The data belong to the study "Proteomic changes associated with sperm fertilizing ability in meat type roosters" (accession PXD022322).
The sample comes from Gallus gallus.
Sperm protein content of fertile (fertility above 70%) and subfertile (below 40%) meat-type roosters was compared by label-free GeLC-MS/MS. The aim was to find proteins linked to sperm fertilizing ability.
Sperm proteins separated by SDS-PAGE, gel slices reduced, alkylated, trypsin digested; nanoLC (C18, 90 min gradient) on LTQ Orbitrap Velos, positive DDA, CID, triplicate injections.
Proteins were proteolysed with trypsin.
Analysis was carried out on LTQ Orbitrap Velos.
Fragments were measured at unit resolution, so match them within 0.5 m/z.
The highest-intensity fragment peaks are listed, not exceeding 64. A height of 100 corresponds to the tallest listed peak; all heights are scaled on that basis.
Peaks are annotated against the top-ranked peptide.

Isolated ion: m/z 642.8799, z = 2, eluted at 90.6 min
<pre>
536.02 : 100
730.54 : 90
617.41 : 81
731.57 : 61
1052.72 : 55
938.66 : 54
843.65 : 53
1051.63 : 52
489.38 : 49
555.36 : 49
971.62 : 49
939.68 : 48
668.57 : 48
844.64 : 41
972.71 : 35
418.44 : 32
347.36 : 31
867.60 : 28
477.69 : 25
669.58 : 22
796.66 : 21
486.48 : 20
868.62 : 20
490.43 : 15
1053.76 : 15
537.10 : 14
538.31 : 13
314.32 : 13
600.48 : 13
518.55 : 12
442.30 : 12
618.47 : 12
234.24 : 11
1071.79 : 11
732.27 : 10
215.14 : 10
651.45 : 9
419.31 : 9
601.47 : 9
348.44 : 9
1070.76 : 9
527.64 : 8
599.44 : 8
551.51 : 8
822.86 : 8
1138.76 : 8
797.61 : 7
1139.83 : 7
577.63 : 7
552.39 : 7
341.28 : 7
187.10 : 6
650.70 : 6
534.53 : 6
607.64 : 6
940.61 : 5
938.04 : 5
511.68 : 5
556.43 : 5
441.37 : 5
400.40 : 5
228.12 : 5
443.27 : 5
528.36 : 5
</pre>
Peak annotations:
234.24 → y2+
347.36 → y3+
418.44 → y4+
489.38 → y5+
617.41 → y6+
730.54 → y7+
843.65 → y8+
971.62 → y9+
486.48 → y9++
1070.76 → y10+
536.02 → y10++
215.14 → b2+
314.32 → b3+
442.30 → b4+
555.36 → b5+
668.57 → b6+
796.66 → b7+
867.60 → b8+
938.66 → b9+
1051.63 → b10+
1138.76 → b11+
400.40 → y4-H2O+
599.44 → y6-H2O+
600.48 → y6-NH3+
651.45 → b6-NH3+
187.10 → a2+
419.31 → y4+ isotope
443.27 → b4+ isotope
490.43 → y5+ isotope
556.43 → b5+ isotope
618.47 → y6+ isotope
669.58 → b6+ isotope
797.61 → b7+ isotope
868.62 → b8+ isotope
972.71 → y9+ isotope
Proposed sequence: DVVQLLQAAISK
Match confidence: 0.99
Calculated mass: 1283.7449 Da | Precursor error: +0.3 ppm | Explained intensity: 70% | Cleavages seen: 10 of 11 | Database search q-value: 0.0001 | Protein match: hexokinase (HK3, A0A8V0Y5M6) | Measured neutral mass: 1283.745 Da